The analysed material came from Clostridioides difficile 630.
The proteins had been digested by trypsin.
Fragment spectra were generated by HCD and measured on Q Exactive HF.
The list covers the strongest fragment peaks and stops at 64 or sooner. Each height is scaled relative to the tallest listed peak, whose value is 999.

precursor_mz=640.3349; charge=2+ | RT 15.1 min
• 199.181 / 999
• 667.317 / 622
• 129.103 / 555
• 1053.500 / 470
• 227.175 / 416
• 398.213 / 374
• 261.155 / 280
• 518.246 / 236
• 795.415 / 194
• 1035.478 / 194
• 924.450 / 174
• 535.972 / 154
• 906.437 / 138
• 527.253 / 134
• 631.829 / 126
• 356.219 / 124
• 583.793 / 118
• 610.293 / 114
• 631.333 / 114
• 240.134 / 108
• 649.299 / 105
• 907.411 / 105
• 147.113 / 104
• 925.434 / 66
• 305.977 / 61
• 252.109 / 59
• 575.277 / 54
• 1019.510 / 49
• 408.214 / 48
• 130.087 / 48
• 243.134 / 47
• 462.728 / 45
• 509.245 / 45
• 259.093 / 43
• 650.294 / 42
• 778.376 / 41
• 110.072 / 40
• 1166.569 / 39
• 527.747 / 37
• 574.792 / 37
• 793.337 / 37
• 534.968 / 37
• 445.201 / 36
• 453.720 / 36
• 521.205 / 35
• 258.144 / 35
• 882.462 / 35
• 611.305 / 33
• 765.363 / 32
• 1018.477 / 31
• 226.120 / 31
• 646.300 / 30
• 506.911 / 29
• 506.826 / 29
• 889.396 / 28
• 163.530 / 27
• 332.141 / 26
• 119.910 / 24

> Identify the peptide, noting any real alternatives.
LIEEKGPDHNK - 99%

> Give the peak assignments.
110.072 = imm. H, 129.103 = y1-H2O, 130.087 = y1-NH3, 147.113 = y1, 199.181 = a2, 227.175 = b2, 240.134 = internal EK-H2O, 243.134 = internal IE, 252.109 = internal HN, 258.144 = internal EK, 259.093 = internal EE, 261.155 = y2, 356.219 = b3, 398.213 = y3, 453.720 = y8-H2O^2, 462.728 = y8^2, 518.246 = y9-H2O^2, 527.253 = y9^2, 574.792 = y10-H2O^2, 575.277 = y10-NH3^2, 583.793 = y10^2, 610.293 = y5, 631.333 = precursor-H2O^2, 631.829 = precursor-NH3^2, 649.299 = y6-H2O, 650.294 = y6-NH3, 667.317 = y6, 778.376 = y7-NH3, 795.415 = y7, 882.462 = b8, 906.437 = y8-H2O, 907.411 = y8-NH3, 924.450 = y8, 1019.510 = b9, 1035.478 = y9-H2O, 1053.500 = y9, 1166.569 = y10

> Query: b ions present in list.
b2, b3, b8 and b9.

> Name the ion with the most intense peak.
The peak at m/z 199.181 belongs to a2, i.e. the first 2 residues (LI), charge 1+, minus CO.

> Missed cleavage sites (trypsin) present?
1; cleavage was missed after K5.

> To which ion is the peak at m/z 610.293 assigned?
The peak at m/z 610.293 is assigned to y5, which represents the last 5 residues (PDHNK), charge 1+.